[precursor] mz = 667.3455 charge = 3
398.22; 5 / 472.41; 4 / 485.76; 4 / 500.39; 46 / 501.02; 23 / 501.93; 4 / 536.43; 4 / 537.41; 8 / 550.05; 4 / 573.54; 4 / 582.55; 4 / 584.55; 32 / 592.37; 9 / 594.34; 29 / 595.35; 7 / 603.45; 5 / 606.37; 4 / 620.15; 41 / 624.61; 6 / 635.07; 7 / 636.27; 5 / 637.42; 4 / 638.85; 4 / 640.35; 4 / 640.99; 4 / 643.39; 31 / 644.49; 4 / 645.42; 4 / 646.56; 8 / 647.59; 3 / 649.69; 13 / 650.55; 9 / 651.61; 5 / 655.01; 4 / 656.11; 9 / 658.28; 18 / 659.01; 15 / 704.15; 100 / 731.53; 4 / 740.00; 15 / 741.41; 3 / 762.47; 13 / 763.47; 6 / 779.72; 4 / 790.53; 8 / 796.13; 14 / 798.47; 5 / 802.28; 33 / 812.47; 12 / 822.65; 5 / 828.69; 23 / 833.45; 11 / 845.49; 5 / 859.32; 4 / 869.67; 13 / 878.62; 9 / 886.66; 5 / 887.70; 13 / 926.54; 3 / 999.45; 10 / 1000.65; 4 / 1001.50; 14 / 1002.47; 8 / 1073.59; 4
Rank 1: AAPASPVPAAPAPPQPAGM(+15.99)SAK
Posterior probability: 0.90
Formula: C88H142N24O27S
Theoretical neutral mass: 1999.0197 Da
Share of listed intensity explained: 50%
Cleavages seen: 6 of 21
Precursor neutral mass: 1999.015 Da
Order not shown by the fragments: A1-A4, P6-V7, P8-A9, P11-A12, P13-K22
Matched peaks: 704.15 [y15++], 500.39 [y10++], 620.15 [y13++], 802.28 [y17++], 584.55 [y12++], 594.34 [b7+], 1001.50 [b12+], 762.47 [b9+], 833.45 [b10+], 999.45 [y10+], 1002.47 [b12+ isotope], 646.56 [y14-H2O++], 595.35 [b7+ isotope], 763.47 [b9+ isotope], 845.49 [y18++], 398.22 [b5+]

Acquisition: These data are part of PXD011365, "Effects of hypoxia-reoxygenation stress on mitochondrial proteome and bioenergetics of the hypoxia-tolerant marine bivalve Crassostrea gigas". Source species: Magallana gigas. The sample: material: gill mitochondria. The peptides result from digestion with trypsin. Fragmentation technique: CID. Fragment m/z values are accurate only to about 0.5.